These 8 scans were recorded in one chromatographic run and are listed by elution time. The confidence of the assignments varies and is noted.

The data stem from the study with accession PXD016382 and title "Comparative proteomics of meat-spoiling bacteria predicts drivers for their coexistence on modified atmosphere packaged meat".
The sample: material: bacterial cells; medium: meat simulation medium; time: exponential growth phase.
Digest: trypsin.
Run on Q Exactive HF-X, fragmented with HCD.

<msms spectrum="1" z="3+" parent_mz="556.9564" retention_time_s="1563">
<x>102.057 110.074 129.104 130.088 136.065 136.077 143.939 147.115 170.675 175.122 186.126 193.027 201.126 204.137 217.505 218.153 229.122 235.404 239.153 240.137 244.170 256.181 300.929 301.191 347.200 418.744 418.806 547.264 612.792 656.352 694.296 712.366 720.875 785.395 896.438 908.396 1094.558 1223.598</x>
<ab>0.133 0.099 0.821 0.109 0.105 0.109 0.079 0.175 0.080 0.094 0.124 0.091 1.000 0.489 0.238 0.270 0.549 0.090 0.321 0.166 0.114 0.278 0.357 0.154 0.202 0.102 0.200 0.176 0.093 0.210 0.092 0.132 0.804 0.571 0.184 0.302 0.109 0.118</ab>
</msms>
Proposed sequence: none found

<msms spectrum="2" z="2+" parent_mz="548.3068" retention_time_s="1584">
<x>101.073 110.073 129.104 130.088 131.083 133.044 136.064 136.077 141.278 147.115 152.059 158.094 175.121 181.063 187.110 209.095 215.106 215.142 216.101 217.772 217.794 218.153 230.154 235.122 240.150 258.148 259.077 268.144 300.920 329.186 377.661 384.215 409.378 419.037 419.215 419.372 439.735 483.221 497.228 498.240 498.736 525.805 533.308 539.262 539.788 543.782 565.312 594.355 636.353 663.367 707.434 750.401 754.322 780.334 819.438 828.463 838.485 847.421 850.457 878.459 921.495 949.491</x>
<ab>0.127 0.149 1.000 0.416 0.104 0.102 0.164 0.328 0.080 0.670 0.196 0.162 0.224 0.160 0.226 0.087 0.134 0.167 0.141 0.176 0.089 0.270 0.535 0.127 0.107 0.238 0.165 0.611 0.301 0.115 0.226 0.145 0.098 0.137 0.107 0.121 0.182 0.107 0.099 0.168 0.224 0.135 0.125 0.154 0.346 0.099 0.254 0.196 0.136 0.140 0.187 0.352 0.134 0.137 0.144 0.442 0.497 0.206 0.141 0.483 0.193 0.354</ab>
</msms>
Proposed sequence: (pyro)-QRPAISNQAK [0.70]
Explained peaks: {"y1-H2O+": 129.104, "y1+": 147.115, "b2+": 268.144, "b8+": 878.459, "y8+": 828.463, "y1-NH3+": 130.088, "b9+": 949.491, "b7+": 750.401, "precursor-NH3++": 539.788, "y2+": 218.153, "b8++": 439.735, "b6+": 636.353, "Q immonium": 101.073, "y3-NH3+": 329.186, "a2+": 240.150, "b4-NH3+": 419.215}

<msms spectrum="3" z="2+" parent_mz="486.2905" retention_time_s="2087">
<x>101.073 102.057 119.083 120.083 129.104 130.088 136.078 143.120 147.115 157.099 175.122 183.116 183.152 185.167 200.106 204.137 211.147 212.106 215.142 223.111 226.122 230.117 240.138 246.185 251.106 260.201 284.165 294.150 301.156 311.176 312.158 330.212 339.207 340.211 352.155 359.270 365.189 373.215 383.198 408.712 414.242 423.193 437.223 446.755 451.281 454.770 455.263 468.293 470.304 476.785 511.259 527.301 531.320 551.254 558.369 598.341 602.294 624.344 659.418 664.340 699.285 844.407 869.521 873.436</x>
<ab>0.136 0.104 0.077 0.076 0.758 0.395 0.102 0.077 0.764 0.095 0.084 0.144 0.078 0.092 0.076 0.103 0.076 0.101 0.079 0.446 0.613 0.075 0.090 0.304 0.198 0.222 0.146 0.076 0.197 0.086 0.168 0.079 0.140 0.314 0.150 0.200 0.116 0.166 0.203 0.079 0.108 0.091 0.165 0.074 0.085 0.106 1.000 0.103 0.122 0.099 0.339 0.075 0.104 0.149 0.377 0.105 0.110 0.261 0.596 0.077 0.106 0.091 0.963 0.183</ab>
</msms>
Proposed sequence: no confident match

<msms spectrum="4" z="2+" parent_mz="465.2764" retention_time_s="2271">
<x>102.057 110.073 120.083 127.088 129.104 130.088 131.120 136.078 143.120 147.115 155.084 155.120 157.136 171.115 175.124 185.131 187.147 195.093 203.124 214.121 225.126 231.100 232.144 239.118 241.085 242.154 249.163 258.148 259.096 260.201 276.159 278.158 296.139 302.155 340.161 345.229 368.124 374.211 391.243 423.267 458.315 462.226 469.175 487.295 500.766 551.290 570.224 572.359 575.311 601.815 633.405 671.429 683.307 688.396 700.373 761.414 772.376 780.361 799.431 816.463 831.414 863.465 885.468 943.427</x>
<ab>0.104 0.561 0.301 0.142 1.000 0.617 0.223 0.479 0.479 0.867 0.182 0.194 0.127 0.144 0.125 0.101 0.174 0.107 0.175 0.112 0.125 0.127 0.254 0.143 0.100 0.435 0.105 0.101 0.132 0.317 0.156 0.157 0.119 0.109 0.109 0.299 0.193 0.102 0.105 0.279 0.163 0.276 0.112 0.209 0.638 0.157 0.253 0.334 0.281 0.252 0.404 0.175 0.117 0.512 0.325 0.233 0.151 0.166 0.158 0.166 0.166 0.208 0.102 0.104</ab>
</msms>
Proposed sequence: IQIIGEEK [0.95]
Formula: C41H72N10O14; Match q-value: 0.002; Order not shown by the fragments: G5-E6
Explained peaks: {"y1-H2O+": 129.104, "y1+": 147.115, "y1-NH3+": 130.088, "y6+": 688.396, "b2+": 242.154, "y5+": 575.311, "y4+": 462.226, "y7+": 816.463, "y7-NH3+": 799.431, "y2+": 276.159, "b2-NH3+": 225.126, "E immonium": 102.057, "y2-H2O+": 258.148}

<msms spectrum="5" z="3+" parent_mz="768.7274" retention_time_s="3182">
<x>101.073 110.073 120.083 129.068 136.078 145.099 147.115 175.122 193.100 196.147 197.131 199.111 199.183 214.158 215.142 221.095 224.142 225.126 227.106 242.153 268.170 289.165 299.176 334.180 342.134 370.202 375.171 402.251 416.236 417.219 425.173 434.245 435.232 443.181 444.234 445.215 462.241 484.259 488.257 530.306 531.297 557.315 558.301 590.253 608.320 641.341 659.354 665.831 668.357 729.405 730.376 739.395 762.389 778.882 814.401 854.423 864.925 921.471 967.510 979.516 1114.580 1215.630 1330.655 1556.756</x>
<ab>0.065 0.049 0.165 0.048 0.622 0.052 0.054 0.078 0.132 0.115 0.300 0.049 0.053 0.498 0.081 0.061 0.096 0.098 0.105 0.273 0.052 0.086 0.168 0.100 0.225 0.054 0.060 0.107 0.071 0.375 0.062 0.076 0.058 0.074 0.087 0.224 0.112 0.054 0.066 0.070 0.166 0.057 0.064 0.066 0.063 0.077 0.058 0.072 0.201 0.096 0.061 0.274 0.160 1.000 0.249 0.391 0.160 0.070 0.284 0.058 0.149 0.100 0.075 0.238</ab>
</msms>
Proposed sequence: not identified

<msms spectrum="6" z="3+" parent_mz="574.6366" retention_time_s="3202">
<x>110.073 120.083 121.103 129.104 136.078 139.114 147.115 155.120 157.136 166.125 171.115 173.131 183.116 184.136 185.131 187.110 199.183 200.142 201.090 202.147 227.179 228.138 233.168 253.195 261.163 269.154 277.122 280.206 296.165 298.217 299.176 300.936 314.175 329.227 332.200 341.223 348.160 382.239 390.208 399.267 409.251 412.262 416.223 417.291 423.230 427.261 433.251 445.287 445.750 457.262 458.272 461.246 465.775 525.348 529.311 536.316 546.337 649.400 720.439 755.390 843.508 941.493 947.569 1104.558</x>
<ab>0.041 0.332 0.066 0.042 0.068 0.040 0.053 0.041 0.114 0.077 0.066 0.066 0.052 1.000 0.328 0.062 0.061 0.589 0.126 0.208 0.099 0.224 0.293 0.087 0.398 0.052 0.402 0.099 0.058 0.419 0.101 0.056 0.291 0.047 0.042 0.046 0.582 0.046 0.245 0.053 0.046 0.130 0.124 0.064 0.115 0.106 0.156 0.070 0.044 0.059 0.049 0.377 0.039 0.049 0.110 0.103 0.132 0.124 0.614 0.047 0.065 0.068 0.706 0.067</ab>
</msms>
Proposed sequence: no confident match

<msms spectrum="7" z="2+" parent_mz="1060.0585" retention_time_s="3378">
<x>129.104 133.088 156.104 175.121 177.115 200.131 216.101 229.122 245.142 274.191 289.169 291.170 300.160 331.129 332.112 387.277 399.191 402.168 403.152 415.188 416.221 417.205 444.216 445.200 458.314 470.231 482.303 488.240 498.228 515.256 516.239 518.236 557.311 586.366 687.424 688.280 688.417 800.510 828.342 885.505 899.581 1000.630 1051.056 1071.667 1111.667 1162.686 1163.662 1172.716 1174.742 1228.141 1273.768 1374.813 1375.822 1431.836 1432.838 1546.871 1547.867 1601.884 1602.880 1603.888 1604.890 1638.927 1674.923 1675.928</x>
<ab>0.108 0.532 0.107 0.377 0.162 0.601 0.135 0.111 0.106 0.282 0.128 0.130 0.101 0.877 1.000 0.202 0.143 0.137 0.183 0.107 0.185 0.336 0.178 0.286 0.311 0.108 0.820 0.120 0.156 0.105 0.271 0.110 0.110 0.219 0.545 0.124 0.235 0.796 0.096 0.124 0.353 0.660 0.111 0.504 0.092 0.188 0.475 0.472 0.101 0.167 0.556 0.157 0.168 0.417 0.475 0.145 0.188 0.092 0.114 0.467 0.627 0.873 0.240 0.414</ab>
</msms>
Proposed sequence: VFHMDNAIYENAKNAIIR [0.15] / KEEMPLC(cam)DVATTVQLIGSK [0.15]
Explained peaks (top candidate): {"y1+": 175.121, "y5+": 586.366, "precursor-H2O++": 1051.056}

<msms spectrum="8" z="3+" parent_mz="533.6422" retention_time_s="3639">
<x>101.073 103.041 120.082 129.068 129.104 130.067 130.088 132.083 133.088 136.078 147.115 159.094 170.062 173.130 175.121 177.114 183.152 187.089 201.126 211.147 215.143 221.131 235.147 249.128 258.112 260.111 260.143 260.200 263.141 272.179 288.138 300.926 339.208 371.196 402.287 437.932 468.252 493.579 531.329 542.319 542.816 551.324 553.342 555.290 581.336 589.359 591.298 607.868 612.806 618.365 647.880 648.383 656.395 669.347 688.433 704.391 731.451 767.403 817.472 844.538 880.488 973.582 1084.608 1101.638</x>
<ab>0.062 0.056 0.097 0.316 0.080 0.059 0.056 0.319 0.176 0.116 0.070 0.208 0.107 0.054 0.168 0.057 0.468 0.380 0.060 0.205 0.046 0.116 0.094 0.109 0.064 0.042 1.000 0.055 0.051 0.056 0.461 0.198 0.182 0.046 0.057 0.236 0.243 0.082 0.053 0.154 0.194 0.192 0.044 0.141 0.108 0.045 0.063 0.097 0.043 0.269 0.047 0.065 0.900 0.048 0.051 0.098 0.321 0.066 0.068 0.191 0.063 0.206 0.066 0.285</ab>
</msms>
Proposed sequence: unknown